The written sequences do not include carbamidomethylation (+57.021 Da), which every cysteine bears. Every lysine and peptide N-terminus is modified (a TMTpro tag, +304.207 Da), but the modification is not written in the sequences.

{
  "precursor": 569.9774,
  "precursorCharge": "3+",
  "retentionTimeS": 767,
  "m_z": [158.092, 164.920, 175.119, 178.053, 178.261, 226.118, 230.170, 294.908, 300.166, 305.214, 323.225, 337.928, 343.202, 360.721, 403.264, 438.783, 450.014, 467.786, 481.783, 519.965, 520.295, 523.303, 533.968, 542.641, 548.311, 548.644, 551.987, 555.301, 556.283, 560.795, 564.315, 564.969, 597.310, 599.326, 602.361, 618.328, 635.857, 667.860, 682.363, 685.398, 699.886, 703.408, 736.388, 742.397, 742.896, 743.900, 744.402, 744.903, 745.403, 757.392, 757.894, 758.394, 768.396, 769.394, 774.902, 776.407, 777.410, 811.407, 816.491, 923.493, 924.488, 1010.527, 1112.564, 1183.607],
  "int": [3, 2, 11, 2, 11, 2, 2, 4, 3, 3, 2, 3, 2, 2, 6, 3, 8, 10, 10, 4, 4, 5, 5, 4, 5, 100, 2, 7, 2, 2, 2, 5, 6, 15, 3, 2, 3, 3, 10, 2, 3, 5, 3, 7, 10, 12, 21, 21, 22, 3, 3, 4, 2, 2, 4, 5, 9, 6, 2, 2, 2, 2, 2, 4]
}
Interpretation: RASTIEM(ox)PQQAR (0.90)
Share of listed intensity explained: 45% | Cleavages seen: 5 of 11 | Protein: Phospholamban (Pln, P61014) | Protein positions: 14-25 | Protein's organism: Mus musculus | Precursor neutral mass: 1706.910 Da
Marked peaks:
p-CH4SO³⁺: 548.644
y5: 599.326
y1: 175.119
b6²⁺: 481.783
y6-CH4SO: 682.363
b7²⁺: 555.301
y7-CH4SO: 811.407
b4-NH3: 703.408
b11-H2O²⁺: 758.394
y11-CH4SO: 1183.607
whole tag: 305.214
b9²⁺: 667.860
y5²⁺: 300.166
b3-NH3: 602.361
y1-NH3: 158.092
y10-CH4SO: 1112.564
b5-NH3: 816.491
b4²⁺: 360.721
y8-CH4SO: 924.488

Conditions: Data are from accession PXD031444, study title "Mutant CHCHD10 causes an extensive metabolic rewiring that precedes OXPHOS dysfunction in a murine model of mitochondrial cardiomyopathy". The sample comes from Mus musculus. Digested with trypsin. Instrument and fragmentation method: Orbitrap Fusion Lumos, HCD.